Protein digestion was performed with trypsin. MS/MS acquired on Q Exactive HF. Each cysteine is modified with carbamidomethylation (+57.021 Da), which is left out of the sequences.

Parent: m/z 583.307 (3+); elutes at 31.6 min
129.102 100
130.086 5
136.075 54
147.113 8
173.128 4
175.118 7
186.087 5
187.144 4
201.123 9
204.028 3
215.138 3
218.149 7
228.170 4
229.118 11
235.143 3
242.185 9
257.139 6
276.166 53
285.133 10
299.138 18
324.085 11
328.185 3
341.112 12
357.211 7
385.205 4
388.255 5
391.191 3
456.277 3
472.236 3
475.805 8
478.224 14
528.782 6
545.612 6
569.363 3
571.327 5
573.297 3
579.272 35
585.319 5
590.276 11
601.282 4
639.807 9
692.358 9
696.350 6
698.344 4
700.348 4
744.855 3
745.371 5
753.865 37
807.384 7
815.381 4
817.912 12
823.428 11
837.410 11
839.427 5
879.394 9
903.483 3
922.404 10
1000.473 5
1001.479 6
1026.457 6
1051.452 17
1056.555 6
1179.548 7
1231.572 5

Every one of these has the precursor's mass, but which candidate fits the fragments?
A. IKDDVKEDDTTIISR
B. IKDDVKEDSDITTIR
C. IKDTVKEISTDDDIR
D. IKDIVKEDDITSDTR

It is D, IKDIVKEDDITSDTR.

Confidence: secure
Assigned peaks: y1 175.118; internal-IT-CO 187.144; internal-DI-CO 201.123; internal-IT 215.138; internal-VK 228.170; internal-DI 229.118; b2 242.185; y2 276.166; internal-DIV 328.185; b3 357.211; y3 391.191; internal-KDIV 456.277; internal-VKED 472.236; y4 478.224; b9++ 528.782; y14+++ 545.612; b5 569.363; y5 579.272; b10++ 585.319; y10++ 590.276; y11++ 639.807; y6 692.358; y12++ 696.350; y13-H2O++ 744.855; y13++ 753.865; y7 807.384; y14++ 817.912; y8 922.404; y9 1051.452; b9 1056.555; y10 1179.548